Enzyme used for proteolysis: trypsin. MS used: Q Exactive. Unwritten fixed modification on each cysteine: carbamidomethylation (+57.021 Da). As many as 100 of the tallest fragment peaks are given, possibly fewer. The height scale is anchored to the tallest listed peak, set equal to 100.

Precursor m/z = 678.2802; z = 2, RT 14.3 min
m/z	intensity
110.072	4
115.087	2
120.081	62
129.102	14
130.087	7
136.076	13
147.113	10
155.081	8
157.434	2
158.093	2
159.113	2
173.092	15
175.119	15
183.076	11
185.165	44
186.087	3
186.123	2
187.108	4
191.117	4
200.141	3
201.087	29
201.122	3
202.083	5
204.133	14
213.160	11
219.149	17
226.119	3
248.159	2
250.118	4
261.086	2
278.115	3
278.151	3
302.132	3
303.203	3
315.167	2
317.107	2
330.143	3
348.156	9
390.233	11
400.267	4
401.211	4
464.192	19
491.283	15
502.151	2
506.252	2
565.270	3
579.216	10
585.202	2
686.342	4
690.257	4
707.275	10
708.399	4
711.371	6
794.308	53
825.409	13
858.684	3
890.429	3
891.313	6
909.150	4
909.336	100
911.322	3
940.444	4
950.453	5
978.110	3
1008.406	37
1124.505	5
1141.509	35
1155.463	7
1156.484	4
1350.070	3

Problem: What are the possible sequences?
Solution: EAFVDSQDCER - high, 99%

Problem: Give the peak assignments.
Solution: F immonium at 120.081, y1-NH3 at 158.093, a2 at 173.092, y1 at 175.119, b2-H2O at 183.076, b2 at 201.087, int(VDS) at 302.132, b3-H2O at 330.143, b3 at 348.156, y3 at 464.192, y4 at 579.216, y5-NH3 at 690.257, y5 at 707.275, y6 at 794.308, y7 at 909.336, y8 at 1008.406, y9 at 1155.463
Looks chimeric with: VISNDNGYTSVGK/2 at m/z 677.34, with y1 at 147.113, y2 at 204.133, b2 at 213.160, y3 at 303.203, y4 at 390.233, y5 at 491.283, y7 at 711.371, y8 at 825.409, y11 at 1141.509